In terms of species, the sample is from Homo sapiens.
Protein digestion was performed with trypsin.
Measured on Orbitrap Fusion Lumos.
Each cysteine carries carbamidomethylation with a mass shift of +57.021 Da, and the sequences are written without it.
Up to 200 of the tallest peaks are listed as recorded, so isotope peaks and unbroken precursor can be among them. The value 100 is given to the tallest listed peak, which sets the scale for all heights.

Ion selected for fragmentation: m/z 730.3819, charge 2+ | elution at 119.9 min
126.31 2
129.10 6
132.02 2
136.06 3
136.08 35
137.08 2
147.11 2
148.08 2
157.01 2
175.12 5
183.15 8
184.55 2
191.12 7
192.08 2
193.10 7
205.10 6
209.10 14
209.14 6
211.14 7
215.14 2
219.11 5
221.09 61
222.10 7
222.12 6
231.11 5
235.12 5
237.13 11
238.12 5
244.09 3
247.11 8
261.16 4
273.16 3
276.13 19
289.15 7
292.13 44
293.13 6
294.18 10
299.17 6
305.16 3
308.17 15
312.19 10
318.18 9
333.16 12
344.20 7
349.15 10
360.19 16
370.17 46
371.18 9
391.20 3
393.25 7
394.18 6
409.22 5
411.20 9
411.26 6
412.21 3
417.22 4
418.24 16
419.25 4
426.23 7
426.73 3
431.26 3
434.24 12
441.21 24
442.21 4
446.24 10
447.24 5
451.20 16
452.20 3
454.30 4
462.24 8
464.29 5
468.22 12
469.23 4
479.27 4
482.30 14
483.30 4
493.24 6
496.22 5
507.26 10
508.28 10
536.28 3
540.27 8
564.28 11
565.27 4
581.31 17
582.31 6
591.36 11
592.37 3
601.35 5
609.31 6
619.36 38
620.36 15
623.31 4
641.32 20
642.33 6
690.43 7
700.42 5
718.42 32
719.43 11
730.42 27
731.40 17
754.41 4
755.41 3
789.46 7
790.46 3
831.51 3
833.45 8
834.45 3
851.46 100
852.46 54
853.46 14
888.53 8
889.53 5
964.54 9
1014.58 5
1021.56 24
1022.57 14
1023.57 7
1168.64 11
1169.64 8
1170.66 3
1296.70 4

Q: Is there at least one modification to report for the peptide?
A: Modifications to report: none.

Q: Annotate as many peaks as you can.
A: y8 = 851.46 | b2 = 221.09 | y8 M+1 = 852.46 | y3 = 370.17 | b3 = 292.13 | int(PITVAH) = 619.36 | imm. Y = 136.08 | y10 = 1021.56 | y4 = 441.21 | y6 = 641.32 | int(GAF) = 276.13 | a6 = 581.31 | int(VAH) = 308.17 | int(PITVAH) M+1 = 620.36 | y10 M+1 = 1022.57 | y8 M+2 = 853.46 | int(PITVA) = 482.30 | int(AH) = 209.10 | a5 = 468.22 | int(GAFG) = 333.16 | y11 = 1168.64 | int(HV) = 237.13 | int(PIT) = 312.19 | int(PIT-H2O) = 294.18 | y9 = 964.54 | int(FGL) = 318.18 | y3 M+1 = 371.18 | y11 M+1 = 1169.64 | y5 = 540.27 | y8-H2O = 833.45 | int(LP-CO) = 183.15 | a2 = 193.10 | y8 2+ = 426.23 | b2 M+1 = 222.10 | int(AF-CO) = 191.12 | int(LP) = 211.14 | y10 M+2 = 1023.57 | a6 M+1 = 582.31 | b3 M+1 = 293.13 | b6 = 609.31 | int(FG) = 205.10 | int(PITV) = 411.26 | y6 M+1 = 642.33 | int(HV-CO) = 209.14 | int(TVAH) = 409.22 | int(AF) = 219.11 | b5 = 496.22 | y6-H2O = 623.31 | y4 M+1 = 442.21 | a5 M+1 = 469.23 | int(PITVA) M+1 = 483.30 | y7 = 754.41 | y13 = 1296.70 | y8 2+ M+1 = 426.73 | y7 M+1 = 755.41 | y8-H2O M+1 = 834.45 | int(IT) = 215.14 | imm. Y M+1 = 137.08

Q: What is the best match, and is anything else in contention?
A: YGAFGLPITVAHVD, probability 0.99

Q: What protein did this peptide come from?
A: Glutathione S-transferase kappa 1 (GSTK1, Q9Y2Q3), residues 178 to 191.